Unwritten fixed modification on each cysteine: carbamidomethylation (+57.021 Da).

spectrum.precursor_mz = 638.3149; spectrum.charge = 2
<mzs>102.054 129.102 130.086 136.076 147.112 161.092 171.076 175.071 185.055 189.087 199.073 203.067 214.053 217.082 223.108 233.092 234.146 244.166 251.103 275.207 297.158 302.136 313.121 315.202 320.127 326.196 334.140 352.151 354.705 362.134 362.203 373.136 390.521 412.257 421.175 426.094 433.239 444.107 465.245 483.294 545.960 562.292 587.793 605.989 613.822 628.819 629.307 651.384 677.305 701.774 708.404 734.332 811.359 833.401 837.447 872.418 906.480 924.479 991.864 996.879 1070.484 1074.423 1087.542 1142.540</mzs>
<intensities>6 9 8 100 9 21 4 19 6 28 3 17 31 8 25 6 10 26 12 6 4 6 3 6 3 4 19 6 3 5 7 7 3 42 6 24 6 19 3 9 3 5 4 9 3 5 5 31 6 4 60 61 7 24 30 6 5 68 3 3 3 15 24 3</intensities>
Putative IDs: {"TSYSEGPAAPAPK": "99%"}
Modified residues: none
Elemental formula: C56H86N14O20
Mass error: +0.8 ppm
Organism: Homo sapiens
Interpreted peaks: 102.05 imm(E), 129.10 y1-H2O, 130.09 y1-NH3, 136.08 imm(Y), 147.11 y1, 161.09 a2, 171.08 b2-H2O, 189.09 b2, 199.07 int(SE-H2O), 217.08 int(SE), 223.11 int(SY-CO), 233.09 int(SY-H2O), 244.17 y2, 251.10 int(SY), 297.16 int(GPAA), 315.20 y3, 326.20 y7²⁺, 334.14 b3-H2O, 352.15 b3, 354.71 y8²⁺, 412.26 y4, 421.18 b4-H2O, 483.29 y5, 587.79 y12²⁺, 629.31 precursor-H2O²⁺, 651.38 y7, 708.40 y8, 837.45 y9, 924.48 y10, 1087.54 y11

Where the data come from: Sample from Homo sapiens. The experiment used HCD for fragmentation.